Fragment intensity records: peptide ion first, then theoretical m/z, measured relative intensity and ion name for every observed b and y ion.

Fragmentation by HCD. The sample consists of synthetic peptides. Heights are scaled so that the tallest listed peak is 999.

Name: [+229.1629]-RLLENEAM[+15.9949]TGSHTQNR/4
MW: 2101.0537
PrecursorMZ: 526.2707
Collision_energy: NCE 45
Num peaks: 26
175.119 500 y1
193.639 60 b1 2+
250.181 30 b2 2+
289.162 90 y2
306.723 30 b3 2+
328.167 100 y5 2+
371.245 190 b4 2+
386.271 90 b1
400.194 120 y7 2+
417.220 250 y3
428.266 450 b5 2+
450.718 20 y8 2+
492.787 999 b6 2+
518.268 739 y4
528.306 509 b7 2+
601.824 70 b8 2+
652.348 20 b9 2+
655.327 160 y5
680.858 20 b10 2+
741.482 40 b4
742.359 90 y6
799.381 100 y7
855.525 70 b5
900.428 50 y8
984.568 130 b6
1055.605 80 b7

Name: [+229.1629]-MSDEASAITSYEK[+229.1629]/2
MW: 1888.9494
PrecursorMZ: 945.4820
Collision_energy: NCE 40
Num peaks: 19
361.211 370 b1
376.276 659 y1
448.243 160 b2
505.318 200 y2
563.270 999 b3
668.382 190 y3
692.312 539 b4
755.414 220 y4
763.349 340 b5
850.381 579 b6
856.461 210 y5
921.419 450 b7
969.545 80 y6
1034.503 170 b8
1040.583 50 y7
1127.615 50 y8
1135.550 40 b9
1198.652 20 y9
1222.582 20 b10

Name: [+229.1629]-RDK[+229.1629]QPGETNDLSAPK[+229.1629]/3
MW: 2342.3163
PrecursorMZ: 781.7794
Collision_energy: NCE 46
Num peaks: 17
237.168 40 y2 2+
316.202 210 y4 2+
376.276 370 y1
386.271 180 b1
429.782 60 b3 2+
473.328 999 y2
493.811 60 b4 2+
501.298 260 b2
544.366 160 y3
570.848 40 b6 2+
631.398 130 y4
635.369 80 b7 2+
742.915 60 b9 2+
744.482 80 y5
800.428 320 b10 2+
858.556 50 b3
986.615 30 b4

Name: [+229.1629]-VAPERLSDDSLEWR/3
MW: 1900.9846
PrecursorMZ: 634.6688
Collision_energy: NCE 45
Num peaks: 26
175.119 809 y1
329.239 569 b1
361.198 999 y2
391.740 60 b5 2+
400.276 989 b2
490.241 70 y3
491.798 20 b7 2+
497.328 30 b3
549.311 210 b8 2+
603.325 60 y4
606.825 480 b9 2+
626.371 240 b4
638.818 30 y10 2+
650.341 140 b10 2+
690.357 509 y5
706.883 40 b11 2+
751.865 30 y12 2+
771.404 30 b12 2+
787.384 70 y13 2+
805.384 260 y6
864.444 20 b13 2+
920.411 100 y7
1007.443 210 y8
1120.527 140 y9
1212.642 50 b9
1299.674 20 b10

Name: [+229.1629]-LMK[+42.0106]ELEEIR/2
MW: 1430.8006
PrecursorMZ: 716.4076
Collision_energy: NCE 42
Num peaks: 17
175.119 959 y1
288.203 999 y2
343.254 450 b1
387.225 50 b4 2+
417.246 170 y3
474.295 170 b2
545.284 10 y8 2+
546.288 30 y4
644.400 170 b3
659.372 100 y5
773.443 310 b4
788.415 40 y6
886.527 100 b5
958.520 50 y7
1015.570 90 b6
1089.561 80 y8
1144.612 40 b7

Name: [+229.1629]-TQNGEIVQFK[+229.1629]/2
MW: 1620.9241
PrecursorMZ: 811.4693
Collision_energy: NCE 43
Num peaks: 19
331.218 500 b1
376.276 589 y1
432.281 20 y5 2+
459.276 320 b2
523.344 470 y2
573.319 230 b3
630.341 210 b4
651.403 300 y3
750.471 220 y4
759.383 999 b5
863.555 80 y5
872.468 380 b6
971.536 200 b7
992.598 20 y6
1049.619 40 y7
1099.594 90 b8
1163.662 30 y8
1246.663 20 b9
1291.721 10 y9

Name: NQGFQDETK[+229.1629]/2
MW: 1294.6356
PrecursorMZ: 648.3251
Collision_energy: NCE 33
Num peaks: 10
243.109 879 b2
300.130 619 b3
376.276 400 y1
447.199 150 b4
477.323 659 y2
606.366 559 y3
721.393 999 y4
849.452 769 y5
996.520 250 y6
1053.541 839 y7

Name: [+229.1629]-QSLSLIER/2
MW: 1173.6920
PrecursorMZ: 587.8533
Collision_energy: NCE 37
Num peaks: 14
175.119 999 y1
304.162 70 y2
358.229 290 b1
417.246 60 y3
445.261 190 b2
530.330 90 y4
558.345 210 b3
617.362 130 y5
645.377 699 b4
730.446 230 y6
758.461 769 b5
817.478 400 y7
871.545 300 b6
1000.588 280 b7

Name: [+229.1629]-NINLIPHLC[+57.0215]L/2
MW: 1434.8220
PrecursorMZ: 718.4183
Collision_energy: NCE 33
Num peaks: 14
292.133 80 y2
344.213 50 b1
405.217 70 y3
457.297 50 b2
516.314 490 b7 2+
542.276 70 y4
571.340 140 b3
572.856 140 b8 2+
639.328 410 y5
652.871 110 b9 2+
684.424 539 b4
797.508 999 b5
894.561 10 b6
1031.620 50 b7